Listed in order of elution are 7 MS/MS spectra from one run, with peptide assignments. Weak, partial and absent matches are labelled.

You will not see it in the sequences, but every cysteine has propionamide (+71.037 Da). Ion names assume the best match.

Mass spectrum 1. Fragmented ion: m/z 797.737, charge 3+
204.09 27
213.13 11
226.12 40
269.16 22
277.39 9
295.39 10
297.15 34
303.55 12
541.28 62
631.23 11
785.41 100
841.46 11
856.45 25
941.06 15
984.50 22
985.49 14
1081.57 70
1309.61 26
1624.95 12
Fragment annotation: 785.41 y9, 856.45 y10 +A, 984.50 y12 +GA, 1081.57 y13 +P, 541.28 y13^2, 1309.61 b13, 226.12 internal PQ, 297.15 internal GAAP
Best match: ELVKEPQGNDGAAPGAAPASGPAASK at M+1 (weak, 60%)

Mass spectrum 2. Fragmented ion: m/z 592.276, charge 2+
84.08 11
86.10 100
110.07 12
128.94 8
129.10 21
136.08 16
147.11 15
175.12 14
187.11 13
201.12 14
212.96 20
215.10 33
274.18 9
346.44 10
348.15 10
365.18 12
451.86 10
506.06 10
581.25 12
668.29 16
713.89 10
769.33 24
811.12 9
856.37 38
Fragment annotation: 147.11 y1 +K, 365.18 y2 +W(diox), 581.25 y4 +TD, 668.29 y5 +S, 769.33 y6 +T, 856.37 y7 +S, 215.10 b2 +VD, 129.10 y1-H2O, 348.15 y2-NH3, 187.11 a2, 201.12 internal LS, 84.08 immonium K-NH3, 86.10 immonium L/I
Best match: VDLSTSTDW(diox)K (strong, 90%)

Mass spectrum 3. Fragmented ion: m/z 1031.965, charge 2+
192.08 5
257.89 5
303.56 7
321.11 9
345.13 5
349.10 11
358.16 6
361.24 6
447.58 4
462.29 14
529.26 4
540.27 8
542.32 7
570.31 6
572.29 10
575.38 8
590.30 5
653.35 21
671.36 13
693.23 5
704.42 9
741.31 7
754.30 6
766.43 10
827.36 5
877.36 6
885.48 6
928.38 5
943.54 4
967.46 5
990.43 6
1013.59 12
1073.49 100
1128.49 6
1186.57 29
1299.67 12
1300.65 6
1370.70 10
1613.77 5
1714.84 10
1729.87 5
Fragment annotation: 590.30 y4, 1073.49 y8, 1186.57 y9 +L, 1299.67 y10 +L, 1370.70 y11 +A, 1613.77 y14 +GGE, 1714.84 y15 +T, 349.10 b2 +CC, 693.23 b6, 877.36 b8 +AL, 990.43 b9 +L, 572.29 y4-H2O, 321.11 a2, 741.31 internal PEEQEQ
Best match: CCTGGEALLPEEQEQWK (strong, 90%)

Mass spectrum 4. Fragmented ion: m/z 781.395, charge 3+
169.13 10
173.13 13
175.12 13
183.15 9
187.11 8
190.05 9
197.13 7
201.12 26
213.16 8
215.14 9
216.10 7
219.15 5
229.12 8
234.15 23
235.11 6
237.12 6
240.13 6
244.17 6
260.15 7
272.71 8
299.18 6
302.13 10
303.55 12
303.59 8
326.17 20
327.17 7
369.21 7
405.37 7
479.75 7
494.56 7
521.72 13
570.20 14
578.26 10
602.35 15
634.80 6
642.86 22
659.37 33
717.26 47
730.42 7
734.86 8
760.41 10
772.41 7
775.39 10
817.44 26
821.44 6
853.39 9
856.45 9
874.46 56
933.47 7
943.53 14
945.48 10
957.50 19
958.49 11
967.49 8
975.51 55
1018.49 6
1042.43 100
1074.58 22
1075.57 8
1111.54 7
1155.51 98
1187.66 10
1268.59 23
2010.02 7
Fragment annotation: 234.15 y2 +SK, 602.35 y6, 659.37 y7 +G, 760.41 y8 +T, 817.44 y9 +G, 874.46 y10 +G, 975.51 y11 +T, 1074.58 y12 +V, 1187.66 y13 +L, 570.20 b5, 717.26 b6 +F, 1042.43 b9 +PLD, 521.72 b9^2, 1155.51 b10 +L, 578.26 b10^2, 1268.59 b11 +L, 634.80 b11^2, 734.86 b13^2 +VT, 856.45 y10-H2O, 957.50 y11-H2O, 958.49 y11-NH3, 479.75 y11-NH3^2, 775.39 precursor-H2O^3, 173.13 internal VT-CO, 187.11 internal VS, 201.12 internal VT, 213.16 internal LV, 229.12 internal LD, 326.17 internal PLD, 369.21 internal PTAV
Best match: (carb)-M(ox)NGHAFPLDLLVTGGTGPTAVSK (weak, 40%); else (carb)-MNGH(ox)AFPLDLLVTGGTGPTAVSK (very weak, 5%)
The site of the modification is ambiguous.

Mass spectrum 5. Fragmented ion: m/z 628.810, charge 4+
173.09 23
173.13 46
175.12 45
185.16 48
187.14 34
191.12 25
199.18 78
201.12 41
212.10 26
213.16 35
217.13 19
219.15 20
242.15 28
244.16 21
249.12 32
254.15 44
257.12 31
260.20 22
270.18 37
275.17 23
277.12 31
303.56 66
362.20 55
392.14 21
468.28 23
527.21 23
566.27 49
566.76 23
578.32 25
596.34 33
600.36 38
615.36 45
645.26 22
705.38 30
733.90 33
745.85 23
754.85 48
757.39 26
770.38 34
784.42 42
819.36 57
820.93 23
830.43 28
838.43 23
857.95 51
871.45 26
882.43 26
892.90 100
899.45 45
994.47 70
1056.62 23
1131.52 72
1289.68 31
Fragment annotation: 275.17 y3 +GAK, 362.20 y4 +S, 994.47 y10, 1131.52 y11 +H, 566.27 y11^2, 754.85 y14^2 +DYV, 819.36 y15^2 +E, 892.90 y16^2 +F, 173.09 b2 +AT, 201.12 y2-NH3, 254.15 b3-H2O, 596.34 b6-H2O, 244.16 a3
Best match: ATVLQTLFEDYVHSSEETVSGAK at M+1 (strong, 90%)

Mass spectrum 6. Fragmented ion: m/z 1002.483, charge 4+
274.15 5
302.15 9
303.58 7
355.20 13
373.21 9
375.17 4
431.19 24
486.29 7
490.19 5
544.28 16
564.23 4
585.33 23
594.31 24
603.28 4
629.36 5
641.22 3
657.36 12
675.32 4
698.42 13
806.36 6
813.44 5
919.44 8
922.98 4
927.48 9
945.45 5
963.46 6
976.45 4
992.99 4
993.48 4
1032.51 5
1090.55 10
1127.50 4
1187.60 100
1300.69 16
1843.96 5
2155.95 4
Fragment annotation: 585.33 y5, 698.42 y6 +L, 813.44 y7 +D, 927.48 y8 +N, 1090.55 y9 +Y, 1187.60 y10 +P, 594.31 y10^2, 1300.69 y11 +I, 1843.96 y16, 373.21 b4, 486.29 b5 +I, 963.46 b10, 355.20 b4-H2O, 945.45 b10-H2O, 302.15 internal FGP, 375.17 internal PYN, 431.19 internal PGFE, 490.19 internal PYND, 544.28 internal PGFEI, 564.23 internal PTSYD, 603.28 internal PYNDL, 657.36 internal PGFEII
Best match: TLSAISSSTDPTSYDGFGPFMPGFEIIPYNDLPALER at M+1 (strong, 90%)

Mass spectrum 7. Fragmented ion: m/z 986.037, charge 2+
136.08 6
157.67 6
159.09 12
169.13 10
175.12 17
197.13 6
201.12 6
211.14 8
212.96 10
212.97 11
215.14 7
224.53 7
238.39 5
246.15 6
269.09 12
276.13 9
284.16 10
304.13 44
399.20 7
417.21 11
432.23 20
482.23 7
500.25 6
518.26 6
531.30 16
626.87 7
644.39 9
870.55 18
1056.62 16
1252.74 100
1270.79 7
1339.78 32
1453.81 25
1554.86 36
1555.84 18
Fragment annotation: 175.12 y1 +R, 246.15 y2 +A, 432.23 y3 +W, 531.30 y4 +V, 644.39 y5 +I, 870.55 y7 +LL, 1056.62 y9 +AD, 1252.74 y11 +PV, 626.87 y11^2, 1339.78 y12 +S, 1453.81 y13 +N, 1554.86 y14 +T, 304.13 b2 +TW(ox), 417.21 b3 +I, 518.26 b4 +T, 399.20 b3-H2O, 500.25 b4-H2O, 276.13 a2, 169.13 internal PV-CO, 197.13 internal PV, 215.14 internal IT, 284.16 internal SPV, 159.09 immonium W
Best match: TW(ox)ITNSPVADLLIVWAR (moderate, 75%)

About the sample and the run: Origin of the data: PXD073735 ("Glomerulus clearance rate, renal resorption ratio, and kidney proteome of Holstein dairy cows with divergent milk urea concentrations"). Sample source (organism): Bos taurus. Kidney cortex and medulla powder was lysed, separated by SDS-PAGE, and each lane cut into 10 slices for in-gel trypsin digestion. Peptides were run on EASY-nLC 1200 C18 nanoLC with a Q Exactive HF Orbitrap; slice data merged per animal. Experimental condition: strain: German Holstein; material: kidney cortex and medulla; medium: total mixed ration, 15% crude protein. The protein sample was treated with trypsin for digestion. Instrument | Q Exactive HF.